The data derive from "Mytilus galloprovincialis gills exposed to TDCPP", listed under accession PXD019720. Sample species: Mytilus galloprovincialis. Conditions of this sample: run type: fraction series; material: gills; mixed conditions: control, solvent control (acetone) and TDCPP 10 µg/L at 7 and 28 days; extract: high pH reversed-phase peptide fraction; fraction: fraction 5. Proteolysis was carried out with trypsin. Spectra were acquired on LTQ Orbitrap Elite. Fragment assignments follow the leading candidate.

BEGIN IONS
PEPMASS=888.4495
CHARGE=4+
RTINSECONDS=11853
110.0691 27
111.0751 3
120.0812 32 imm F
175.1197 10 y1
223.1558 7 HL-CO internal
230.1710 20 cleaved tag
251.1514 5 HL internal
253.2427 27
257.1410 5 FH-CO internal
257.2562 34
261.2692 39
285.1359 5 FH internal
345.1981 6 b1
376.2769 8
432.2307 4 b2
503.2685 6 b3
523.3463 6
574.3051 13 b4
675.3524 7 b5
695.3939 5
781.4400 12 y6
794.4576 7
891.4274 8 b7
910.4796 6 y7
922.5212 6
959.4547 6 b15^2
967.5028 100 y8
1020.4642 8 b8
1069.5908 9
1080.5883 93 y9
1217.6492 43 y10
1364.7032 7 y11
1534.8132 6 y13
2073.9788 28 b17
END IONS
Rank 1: (+229.16)-DSAATTDEERQNLQEVGLFHLGEFVNVFR [high]
Share of listed intensity explained: 72%
Stretches of unproven order: T6-D7, E9-E15, F24-F28